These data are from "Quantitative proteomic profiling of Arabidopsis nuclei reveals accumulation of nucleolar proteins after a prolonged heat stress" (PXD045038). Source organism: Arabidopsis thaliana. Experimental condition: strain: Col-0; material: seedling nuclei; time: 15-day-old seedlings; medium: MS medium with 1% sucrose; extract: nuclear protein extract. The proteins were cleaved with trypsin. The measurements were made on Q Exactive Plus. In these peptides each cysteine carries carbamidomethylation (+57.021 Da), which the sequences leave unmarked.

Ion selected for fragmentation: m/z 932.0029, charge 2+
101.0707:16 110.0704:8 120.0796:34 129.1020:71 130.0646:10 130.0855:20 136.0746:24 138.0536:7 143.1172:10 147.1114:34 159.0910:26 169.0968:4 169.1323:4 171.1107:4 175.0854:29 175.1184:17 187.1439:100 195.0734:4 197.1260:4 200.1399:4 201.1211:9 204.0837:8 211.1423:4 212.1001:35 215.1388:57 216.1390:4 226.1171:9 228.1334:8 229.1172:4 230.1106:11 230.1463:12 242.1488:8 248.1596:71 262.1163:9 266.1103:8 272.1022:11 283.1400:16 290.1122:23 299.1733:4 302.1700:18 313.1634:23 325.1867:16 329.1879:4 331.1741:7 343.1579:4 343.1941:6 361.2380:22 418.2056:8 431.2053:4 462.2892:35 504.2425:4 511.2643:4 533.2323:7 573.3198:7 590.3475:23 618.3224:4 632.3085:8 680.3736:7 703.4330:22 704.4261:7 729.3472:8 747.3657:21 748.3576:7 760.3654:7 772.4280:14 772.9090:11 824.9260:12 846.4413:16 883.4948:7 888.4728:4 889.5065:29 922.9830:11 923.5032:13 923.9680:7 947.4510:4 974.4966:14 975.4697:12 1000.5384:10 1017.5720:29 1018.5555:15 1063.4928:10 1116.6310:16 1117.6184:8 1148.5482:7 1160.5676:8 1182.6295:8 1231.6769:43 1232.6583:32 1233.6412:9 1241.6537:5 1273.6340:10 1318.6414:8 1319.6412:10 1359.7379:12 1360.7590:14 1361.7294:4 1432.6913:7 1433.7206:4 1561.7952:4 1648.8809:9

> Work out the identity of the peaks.
- 147.1114: y1
- 248.1596: y2
- 361.2380: y3
- 462.2892: y4
- 590.3475: y5
- 703.4330: y6
- 889.5065: y7
- 1017.5720: y8
- 1116.6310: y9
- 1231.6769: y10
- 1359.7379: y11
- 680.3736: y11^2
- 1648.8809: y13
- 824.9260: y13^2
- 215.1388: b2
- 302.1700: b3
- 504.2425: b4
- 747.3657: b6
- 846.4413: b7
- 974.4966: b8
- 1160.5676: b9
- 1273.6340: b10
- 129.1020: y1-H2O
- 130.0855: y1-NH3
- 230.1463: y2-H2O
- 573.3198: y5-NH3
- 1000.5384: y8-NH3
- 772.4280: y12-H2O^2
- 772.9090: y12-NH3^2
- 197.1260: b2-H2O
- 729.3472: b6-H2O
- 187.1439: a2
- 922.9830: prec-H2O^2
- 923.5032: prec-NH3^2
- 200.1399: int. VQ-CO
- 201.1211: int. LS
- 212.1001: int. QT-H2O
- 228.1334: int. VQ
- 230.1106: int. QT
- 242.1488: int. LQ
- 262.1163: int. SW(ox)-CO
- 272.1022: int. SW(ox)-H2O
- 290.1122: int. SW(ox)
- 331.1741: int. W(ox)K
- 343.1579: int. DVQ
- 343.1941: int. KDV
- 418.2056: int. SW(ox)K
- 533.2323: int. SW(ox)KD
- 101.0707: immonium Q
- 159.0910: immonium W

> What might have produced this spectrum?
1. TLSW(ox)KDVQWLQTITK (90%)

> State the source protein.
Glycolate oxidase 1 (GLO1, Q9LRR9), residues 210 to 224; the same sequence is also encoded elsewhere (other genes: 4).

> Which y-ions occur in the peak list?
y1, y2, y3, y4, y5, y6, y7, y8, y9, y10, y11 and y13.

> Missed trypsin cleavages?
1, namely after K5.

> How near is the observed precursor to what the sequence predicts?
Since the calculated m/z is 932.0042, the error works out to -1.4 ppm.